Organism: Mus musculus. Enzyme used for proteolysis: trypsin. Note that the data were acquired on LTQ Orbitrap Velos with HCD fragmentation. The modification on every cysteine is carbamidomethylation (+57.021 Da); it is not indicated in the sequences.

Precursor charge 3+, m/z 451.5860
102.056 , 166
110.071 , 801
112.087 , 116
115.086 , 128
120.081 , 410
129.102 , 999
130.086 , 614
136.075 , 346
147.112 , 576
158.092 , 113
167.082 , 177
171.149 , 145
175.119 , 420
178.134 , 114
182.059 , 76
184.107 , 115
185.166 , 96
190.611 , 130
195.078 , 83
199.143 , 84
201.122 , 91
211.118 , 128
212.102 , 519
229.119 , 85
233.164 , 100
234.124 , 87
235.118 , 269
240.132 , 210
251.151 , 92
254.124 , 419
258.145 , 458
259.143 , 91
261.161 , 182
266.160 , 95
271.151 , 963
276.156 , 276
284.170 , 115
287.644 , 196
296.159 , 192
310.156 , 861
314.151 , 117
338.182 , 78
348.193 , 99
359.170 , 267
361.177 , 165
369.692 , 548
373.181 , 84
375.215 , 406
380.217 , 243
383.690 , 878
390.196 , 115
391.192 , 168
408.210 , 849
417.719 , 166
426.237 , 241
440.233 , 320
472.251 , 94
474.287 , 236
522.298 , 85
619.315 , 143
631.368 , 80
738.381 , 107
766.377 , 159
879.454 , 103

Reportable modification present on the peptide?
The answer is no.

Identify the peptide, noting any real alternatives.
NRHPNFLVVEK
Match probability: 99%

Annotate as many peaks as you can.
y1-H2O (129.102) | b2 (271.151) | b6^2+ (383.690) | b5^2+ (310.156) | b3 (408.210) | imm. H (110.071) | y1-NH3 (130.086) | y1 (147.112) | int. PN (212.102) | y2-H2O (258.145) | b2-NH3 (254.124) | imm. F (120.081) | b7^2+ (440.233) | y2 (276.156) | int. HP (235.118) | int. PNF (359.170) | a3 (380.217) | y4 (474.287) | int. FL (261.161) | imm. E (102.056) | b6 (766.377) | int. VV-CO (171.149) | imm. R-NH3 (112.087) | b3-H2O (390.196) | int. PN-CO (184.107) | a6 (738.381) | b7 (879.454) | int. FL-CO (233.164) | int. VE-CO (201.122) | int. VE (229.119) | int. VV (199.143)

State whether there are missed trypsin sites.
1; cleavage was missed after R2.

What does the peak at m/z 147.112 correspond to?
It is y1 at m/z 147.112: the last residue (K), charge 1+.

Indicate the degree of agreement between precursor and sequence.
Error in ppm: +0.1 (calculated m/z 451.5860).